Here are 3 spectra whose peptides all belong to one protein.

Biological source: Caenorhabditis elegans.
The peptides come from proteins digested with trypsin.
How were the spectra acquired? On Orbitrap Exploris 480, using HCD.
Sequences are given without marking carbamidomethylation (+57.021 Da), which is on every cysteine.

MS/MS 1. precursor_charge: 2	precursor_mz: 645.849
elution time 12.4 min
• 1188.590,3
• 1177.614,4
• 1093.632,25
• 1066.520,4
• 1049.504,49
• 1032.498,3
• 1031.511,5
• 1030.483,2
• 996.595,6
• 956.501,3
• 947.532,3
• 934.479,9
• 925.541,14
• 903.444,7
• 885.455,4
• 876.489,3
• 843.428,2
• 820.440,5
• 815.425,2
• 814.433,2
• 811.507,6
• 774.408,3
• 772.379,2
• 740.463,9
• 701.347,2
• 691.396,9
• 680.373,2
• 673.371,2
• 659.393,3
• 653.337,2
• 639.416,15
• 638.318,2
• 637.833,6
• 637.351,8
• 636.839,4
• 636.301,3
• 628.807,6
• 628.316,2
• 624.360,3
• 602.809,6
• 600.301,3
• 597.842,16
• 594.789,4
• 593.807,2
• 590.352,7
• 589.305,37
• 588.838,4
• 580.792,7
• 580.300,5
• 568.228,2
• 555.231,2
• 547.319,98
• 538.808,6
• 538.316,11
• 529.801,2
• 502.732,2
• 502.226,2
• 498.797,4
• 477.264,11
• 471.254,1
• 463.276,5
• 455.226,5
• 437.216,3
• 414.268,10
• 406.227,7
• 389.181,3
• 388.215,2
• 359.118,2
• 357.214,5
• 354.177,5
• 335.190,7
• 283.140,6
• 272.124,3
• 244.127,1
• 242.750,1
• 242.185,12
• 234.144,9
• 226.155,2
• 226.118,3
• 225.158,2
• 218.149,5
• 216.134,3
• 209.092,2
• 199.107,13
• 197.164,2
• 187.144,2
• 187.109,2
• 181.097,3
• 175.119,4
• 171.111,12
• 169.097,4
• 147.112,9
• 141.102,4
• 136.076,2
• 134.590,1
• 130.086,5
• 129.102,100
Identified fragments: 129.102 (y1-18); 130.086 (y1-17); 147.112 (y1); 216.134 (y2-18); 225.158 (b2-17); 226.118 (int AAT-18); 234.144 (y2); 242.185 (b2); 244.127 (int AAT); 335.190 (y3); 357.214 (b3); 359.118 (int DNE); 388.215 (y4-18); 406.227 (y4); 471.254 (b4); 477.264 (y5); 580.300 (y11-18^2); 580.792 (y11-17^2); 589.305 (y11^2); 590.352 (y6); 600.301 (b5); 636.839 (precursor-18^2); 691.396 (y7); 701.347 (b6); 814.433 (b7); 820.440 (y8); 885.455 (b8); 934.479 (y9); 956.501 (b9); 1031.511 (y10-18); 1049.504 (y10); 1177.614 (y11)
Putative peptide: IKDNETIAATSK - 99%

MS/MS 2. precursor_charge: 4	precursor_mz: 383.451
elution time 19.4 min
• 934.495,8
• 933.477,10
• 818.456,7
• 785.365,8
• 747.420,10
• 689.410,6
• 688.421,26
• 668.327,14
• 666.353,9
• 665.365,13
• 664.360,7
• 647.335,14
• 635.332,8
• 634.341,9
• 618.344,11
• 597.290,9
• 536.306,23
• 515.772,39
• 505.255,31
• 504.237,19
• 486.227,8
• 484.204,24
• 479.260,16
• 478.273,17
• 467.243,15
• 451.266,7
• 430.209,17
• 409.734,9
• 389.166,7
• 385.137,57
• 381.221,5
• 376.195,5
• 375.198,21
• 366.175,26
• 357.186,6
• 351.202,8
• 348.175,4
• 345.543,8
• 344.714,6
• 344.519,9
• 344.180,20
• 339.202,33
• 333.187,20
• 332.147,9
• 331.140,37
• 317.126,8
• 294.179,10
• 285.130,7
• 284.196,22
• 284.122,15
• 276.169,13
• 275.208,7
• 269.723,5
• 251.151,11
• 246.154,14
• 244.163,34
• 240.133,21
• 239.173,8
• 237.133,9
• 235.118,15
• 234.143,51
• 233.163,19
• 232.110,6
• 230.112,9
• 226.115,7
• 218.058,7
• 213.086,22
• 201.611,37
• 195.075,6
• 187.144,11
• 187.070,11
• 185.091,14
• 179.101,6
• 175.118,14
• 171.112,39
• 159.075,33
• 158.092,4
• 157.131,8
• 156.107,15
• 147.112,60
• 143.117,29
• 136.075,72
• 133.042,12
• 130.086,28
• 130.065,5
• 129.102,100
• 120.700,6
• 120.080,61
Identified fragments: 129.102 (y1-18); 130.086 (y1-17); 133.042 (imm(C(cam))); 143.117 (a2); 147.112 (y1); 171.112 (b2); 284.122 (int APD); 317.126 (int GCV); 331.140 (b3); 344.180 (y9^3); 389.166 (int NHH); 409.734 (y7^2); 430.209 (b4); 467.243 (y8^2); 515.772 (y9^2); 634.341 (y5); 747.420 (y6); 818.456 (y7); 933.477 (y8)
Putative peptide: IGCVAPDAINHHVK - 99%

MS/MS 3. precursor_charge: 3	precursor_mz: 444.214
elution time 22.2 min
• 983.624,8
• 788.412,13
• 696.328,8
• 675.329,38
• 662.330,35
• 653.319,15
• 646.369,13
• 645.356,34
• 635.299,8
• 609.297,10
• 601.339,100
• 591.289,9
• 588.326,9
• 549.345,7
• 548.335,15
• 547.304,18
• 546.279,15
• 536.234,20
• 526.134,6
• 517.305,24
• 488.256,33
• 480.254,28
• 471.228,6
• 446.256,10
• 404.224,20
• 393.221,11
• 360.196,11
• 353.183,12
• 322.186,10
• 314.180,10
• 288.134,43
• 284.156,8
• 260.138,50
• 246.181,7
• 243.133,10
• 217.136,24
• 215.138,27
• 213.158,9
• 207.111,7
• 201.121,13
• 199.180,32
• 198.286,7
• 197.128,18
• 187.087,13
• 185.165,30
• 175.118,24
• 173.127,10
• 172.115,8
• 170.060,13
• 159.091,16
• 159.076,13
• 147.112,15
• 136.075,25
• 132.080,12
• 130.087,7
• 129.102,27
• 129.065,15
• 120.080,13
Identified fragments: 120.080 (imm(F)); 136.075 (imm(Y)); 175.118 (y1); 322.186 (y2); 393.221 (y3); 480.254 (y4); 536.234 (b4); 591.289 (y5-18); 609.297 (y5); 635.299 (b5); 696.328 (y6)
Putative peptide: KYEDVSESAFR - 99%

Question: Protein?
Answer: Protein kinase domain-containing protein (hpo-11, G5ED17).

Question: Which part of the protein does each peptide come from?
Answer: IGCVAPDAINHHVK (195-208), KYEDVSESAFR (329-339), IKDNETIAATSK (340-351).

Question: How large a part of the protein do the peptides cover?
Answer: 37/649 residues (6%).